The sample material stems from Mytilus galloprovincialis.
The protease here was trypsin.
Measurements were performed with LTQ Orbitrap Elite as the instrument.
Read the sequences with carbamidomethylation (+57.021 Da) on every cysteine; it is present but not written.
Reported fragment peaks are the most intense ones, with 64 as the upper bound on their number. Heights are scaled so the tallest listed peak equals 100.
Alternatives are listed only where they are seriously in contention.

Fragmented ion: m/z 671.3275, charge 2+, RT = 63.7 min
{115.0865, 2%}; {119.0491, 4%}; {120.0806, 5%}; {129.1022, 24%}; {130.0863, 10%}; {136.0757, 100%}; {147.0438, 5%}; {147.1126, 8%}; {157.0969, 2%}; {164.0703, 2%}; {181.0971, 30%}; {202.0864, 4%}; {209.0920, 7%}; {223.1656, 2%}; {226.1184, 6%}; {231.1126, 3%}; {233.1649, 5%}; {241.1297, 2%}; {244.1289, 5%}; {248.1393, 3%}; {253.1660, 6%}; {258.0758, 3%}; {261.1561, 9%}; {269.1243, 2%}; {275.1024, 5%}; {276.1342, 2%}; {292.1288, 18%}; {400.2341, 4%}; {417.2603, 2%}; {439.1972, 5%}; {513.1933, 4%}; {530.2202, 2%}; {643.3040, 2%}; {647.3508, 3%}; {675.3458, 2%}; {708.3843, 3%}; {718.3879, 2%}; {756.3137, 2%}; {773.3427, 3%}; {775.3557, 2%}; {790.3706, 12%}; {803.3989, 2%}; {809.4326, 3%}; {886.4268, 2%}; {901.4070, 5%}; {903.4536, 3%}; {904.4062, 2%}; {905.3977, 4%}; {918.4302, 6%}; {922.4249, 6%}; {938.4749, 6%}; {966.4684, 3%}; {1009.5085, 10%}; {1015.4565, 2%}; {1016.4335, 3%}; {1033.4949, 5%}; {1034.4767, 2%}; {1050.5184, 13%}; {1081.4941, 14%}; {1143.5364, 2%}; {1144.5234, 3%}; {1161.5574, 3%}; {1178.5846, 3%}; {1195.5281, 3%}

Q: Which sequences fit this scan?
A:
* YQFLREEDNK (confidence 99%)

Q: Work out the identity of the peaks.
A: 120.08 is imm F | 129.10 is y1-H2O | 130.09 is y1-NH3 | 136.08 is imm Y | 147.11 is y1 | 244.13 is y2-NH3 | 248.14 is int(QF-CO) | 261.16 is y2 | 275.10 is b2-NH3 | 276.13 is int(QF) | 292.13 is b2 | 417.26 is int(FLR) | 439.20 is b3 | 530.22 is int(REED) | 708.38 is b5 | 773.34 is y6-NH3 | 790.37 is y6 | 886.43 is y7-NH3 | 903.45 is y7 | 938.47 is a7 | 966.47 is b7 | 1033.49 is y8-NH3 | 1050.52 is y8 | 1081.49 is b8 | 1161.56 is y9-NH3 | 1178.58 is y9 | 1195.53 is b9

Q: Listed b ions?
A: b2, b3, b5, b7, b8 and b9.

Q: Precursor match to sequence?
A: m/z (calc) = 671.3253; error = +3.3 ppm.

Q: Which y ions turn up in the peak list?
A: y1, y2, y6, y7, y8 and y9.

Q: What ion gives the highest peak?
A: The signal at m/z 136.0757 corresponds to imm Y, namely the immonium ion of tyrosine.